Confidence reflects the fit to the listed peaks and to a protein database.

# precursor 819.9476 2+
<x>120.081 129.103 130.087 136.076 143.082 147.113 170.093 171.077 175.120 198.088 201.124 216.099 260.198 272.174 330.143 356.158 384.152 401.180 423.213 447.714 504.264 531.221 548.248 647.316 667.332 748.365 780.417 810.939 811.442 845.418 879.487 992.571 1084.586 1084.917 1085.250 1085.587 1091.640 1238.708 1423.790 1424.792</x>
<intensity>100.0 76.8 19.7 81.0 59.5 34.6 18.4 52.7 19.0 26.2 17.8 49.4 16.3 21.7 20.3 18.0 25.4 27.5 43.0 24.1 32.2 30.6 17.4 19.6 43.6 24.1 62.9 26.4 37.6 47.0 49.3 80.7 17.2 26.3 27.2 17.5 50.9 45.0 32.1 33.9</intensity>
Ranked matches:
1. [Carbamidomethyl]-GTGGAFVLVLYDEIK (weak)
Observed mass: 1637.881 Da
Fragment matches: 147.113 y1+ | 260.198 y2+ | 504.264 y4+ | 667.332 y5+ | 780.417 y6+ | 879.487 y7+ | 992.571 y8+ | 1091.640 y9+ | 1238.708 y10+ | 1423.790 y13+ | 216.099 b2+ | 330.143 b4+ | 401.180 b5+ | 548.248 b6+ | 647.316 b7+ | 129.103 y1-H2O+ | 130.087 y1-NH3+ | 198.088 b2-H2O+ | 810.939 precursor-H2O++ | 120.081 imm. F | 136.076 imm. Y | 811.442 precursor-H2O++ iso1 | 1424.792 y13+ iso1

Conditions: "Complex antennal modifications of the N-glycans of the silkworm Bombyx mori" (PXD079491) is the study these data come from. Organism of origin: Bombyx mori. Recorded for this sample: extract: HILIC glycopeptide enrichment, trypsin in-solution digest. Enzyme used for proteolysis: trypsin. The measurements used Q Exactive HF as the mass spectrometer and HCD for fragmentation.